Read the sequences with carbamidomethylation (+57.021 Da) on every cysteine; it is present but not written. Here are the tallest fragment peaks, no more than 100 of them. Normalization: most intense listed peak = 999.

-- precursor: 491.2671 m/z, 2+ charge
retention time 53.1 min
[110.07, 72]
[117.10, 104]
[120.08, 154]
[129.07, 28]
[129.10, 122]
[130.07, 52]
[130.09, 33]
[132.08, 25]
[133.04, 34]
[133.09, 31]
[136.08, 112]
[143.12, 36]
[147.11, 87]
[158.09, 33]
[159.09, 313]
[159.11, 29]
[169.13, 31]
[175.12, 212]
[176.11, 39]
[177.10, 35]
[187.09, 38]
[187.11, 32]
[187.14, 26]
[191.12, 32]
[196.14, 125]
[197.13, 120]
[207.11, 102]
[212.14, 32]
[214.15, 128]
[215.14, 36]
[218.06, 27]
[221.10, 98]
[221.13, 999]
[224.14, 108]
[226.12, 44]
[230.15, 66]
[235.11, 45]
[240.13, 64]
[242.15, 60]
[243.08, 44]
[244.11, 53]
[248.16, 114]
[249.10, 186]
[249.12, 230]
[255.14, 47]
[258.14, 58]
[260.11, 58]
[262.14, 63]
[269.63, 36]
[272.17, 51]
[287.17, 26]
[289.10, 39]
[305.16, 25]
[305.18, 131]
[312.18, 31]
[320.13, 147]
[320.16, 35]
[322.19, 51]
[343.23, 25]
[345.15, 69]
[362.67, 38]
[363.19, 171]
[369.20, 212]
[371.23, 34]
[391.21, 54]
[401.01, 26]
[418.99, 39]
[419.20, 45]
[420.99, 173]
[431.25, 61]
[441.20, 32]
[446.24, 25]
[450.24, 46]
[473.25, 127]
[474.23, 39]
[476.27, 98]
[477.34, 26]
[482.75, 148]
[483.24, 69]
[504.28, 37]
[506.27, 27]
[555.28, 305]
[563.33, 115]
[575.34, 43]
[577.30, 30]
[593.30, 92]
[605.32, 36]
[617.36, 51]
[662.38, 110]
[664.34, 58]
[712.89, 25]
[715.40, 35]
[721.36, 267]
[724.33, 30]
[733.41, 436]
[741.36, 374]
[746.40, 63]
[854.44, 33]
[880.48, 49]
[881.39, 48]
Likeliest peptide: TFASVITDK [0.99]
Modifications: none
Chemical formula: C44H72N10O15
Calculated monoisotopic mass: 980.5179 Da
Error: +1.8 ppm
Intensity explained: 33%
Cleavages seen: 8 of 8
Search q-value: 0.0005
Source protein: 26S proteasome regulatory subunit RPN2 (A0A0F7SWE1)
Protein positions: 745-753
Species: Phaffia rhodozyma
Observed mass: 980.520 Da
Identified fragments: 147.11: y1, 262.14: y2, 363.19: y3, 476.27: y4, 575.34: y5, 662.38: y6, 733.41: y7, 880.48: y8, 249.12: b2, 320.16: b3, 129.10: y1-H2O, 130.09: y1-NH3, 715.40: y7-H2O, 221.13: a2, 482.75: p-NH3(2+), 240.13: int. ASV-H2O, 258.14: int. ASV, 371.23: int. ASVI, 120.08: Imm-F

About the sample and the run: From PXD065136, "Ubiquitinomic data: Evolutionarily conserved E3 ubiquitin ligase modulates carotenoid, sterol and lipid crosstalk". Sample source (organism): Phaffia rhodozyma. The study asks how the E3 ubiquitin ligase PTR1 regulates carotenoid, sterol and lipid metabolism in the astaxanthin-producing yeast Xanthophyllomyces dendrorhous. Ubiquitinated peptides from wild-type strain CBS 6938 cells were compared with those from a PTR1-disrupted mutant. The sample: strain: CBS 6938; material: cells; time: 12 h culture; extract: K-ε-GG ubiquitin remnant peptide enrichment. Proteins were proteolysed with trypsin. Fragmentation was carried out by HCD, with Q Exactive HF-X as the instrument.